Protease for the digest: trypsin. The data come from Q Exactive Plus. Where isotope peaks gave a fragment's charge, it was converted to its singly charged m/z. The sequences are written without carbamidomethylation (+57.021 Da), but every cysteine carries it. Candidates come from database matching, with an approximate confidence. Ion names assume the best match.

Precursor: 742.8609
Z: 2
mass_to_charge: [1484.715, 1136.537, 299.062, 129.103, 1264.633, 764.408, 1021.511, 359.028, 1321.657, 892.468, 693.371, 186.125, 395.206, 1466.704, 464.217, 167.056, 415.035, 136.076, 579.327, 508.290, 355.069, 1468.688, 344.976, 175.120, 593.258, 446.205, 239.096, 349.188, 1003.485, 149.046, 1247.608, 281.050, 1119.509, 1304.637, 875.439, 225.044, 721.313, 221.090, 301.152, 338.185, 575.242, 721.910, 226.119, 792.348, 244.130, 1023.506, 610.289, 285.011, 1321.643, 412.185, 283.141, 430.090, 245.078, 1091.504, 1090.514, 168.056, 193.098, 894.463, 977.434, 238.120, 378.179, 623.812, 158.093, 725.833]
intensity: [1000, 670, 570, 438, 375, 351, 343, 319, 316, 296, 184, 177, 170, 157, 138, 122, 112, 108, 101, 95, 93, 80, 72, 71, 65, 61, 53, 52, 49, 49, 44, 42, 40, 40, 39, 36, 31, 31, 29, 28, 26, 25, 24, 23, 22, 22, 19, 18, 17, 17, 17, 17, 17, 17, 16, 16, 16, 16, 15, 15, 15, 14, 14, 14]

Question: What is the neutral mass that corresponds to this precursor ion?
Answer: 1483.707 Da. Working: subtract the proton mass 1.00728 from the m/z, then multiply by 2.

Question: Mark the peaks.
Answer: 1484.715 (precursor) | 1136.537 (y10) | 1264.633 (y11) | 764.408 (y7) | 1021.511 (y9) | 892.468 (y8) | 693.371 (y6) | 186.125 (int GK) | 395.206 (y3) | 464.217 (b4) | 136.076 (imm(Y)) | 579.327 (y5) | 508.290 (y4) | 175.120 (y1) | 593.258 (b5) | 446.205 (b4-H2O) | 349.188 (b3) | 1247.608 (y11-NH3) | 1119.509 (y10-NH3) | 1304.637 (y12-NH3) | 875.439 (y8-NH3) | 721.313 (b6) | 221.090 (b2) | 301.152 (int GKD) | 338.185 (y2) | 575.242 (b5-H2O) | 792.348 (b7) | 244.130 (int KD) | 1321.643 (y12) | 245.078 (int DE) | 1090.514 (b10) | 193.098 (a2) | 977.434 (b9) | 378.179 (y3-NH3) | 623.812 (y11-H2O 2+) | 158.093 (y1-NH3)

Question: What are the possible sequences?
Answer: YGKDEQANALGYR
Posterior probability: 99%
Runners-up: none

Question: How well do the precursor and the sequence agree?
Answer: Theory gives m/z 742.8601; the error is then +1.1 ppm.

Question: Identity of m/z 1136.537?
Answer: It is y10 at m/z 1136.537: the last 10 residues (DEQANALGYR), charge 1+.

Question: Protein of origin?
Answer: YjjI family glycine radical enzyme (DA103_03335, A0A2T4Y4Z0), residues 339 to 351; the same sequence is also encoded elsewhere (other genes: 5).